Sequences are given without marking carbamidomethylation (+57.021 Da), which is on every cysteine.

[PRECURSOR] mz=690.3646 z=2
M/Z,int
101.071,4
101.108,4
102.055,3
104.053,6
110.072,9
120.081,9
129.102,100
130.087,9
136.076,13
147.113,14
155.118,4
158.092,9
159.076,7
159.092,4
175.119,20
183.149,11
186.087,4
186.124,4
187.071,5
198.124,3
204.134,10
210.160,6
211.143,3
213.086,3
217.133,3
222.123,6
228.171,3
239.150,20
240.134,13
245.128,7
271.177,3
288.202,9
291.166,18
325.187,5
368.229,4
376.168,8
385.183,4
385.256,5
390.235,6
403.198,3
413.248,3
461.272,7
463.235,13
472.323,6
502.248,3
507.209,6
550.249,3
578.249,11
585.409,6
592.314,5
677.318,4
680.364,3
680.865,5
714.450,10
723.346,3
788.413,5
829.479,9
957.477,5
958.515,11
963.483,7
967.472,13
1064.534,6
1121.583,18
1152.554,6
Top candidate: KVNAPFMMAVSGK (confidence 0.99)
PTMs: none; Theoretical neutral mass: 1378.7101 Da; Error: +3.3 ppm; Intensity explained: 50%; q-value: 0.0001; Protein: Elongation factor 1-alpha (NCU04790, V5IKU8); Position in protein: 523-535; Neutral mass: 1378.715 Da; Order not shown by the fragments: K1-V2, N3-A4, P5-F6
Assigned peaks:
y1: 147.113
y2: 204.134
y3: 291.166
y4: 390.235
y5: 461.272
y6: 592.314
y7: 723.346
y9: 967.472
y11: 1152.554
b2: 228.171
b4: 413.248
b7: 788.413
y1-H2O: 129.102
y1-NH3: 130.087
y2-H2O: 186.124
b2-H2O: 210.160
b2-NH3: 211.143
b3-NH3: 325.187
a1: 101.108
a4: 385.256
PFM internal: 376.168
PFMM internal: 507.209
PFMMA internal: 578.249
PFMMAV internal: 677.318
imm M: 104.053
imm F: 120.081

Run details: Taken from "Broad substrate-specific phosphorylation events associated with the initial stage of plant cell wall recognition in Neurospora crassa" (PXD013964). Derived from Neurospora crassa. The sample: strain: FGSC 2489; genotype: wild type; medium: Vogel's salts, pre-grown on 2% sucrose; treatment: glucomannodextrins; dose: 2 mM; time: 2 minute. The peptides come from proteins digested with trypsin. The instrument in this experiment was Q Exactive.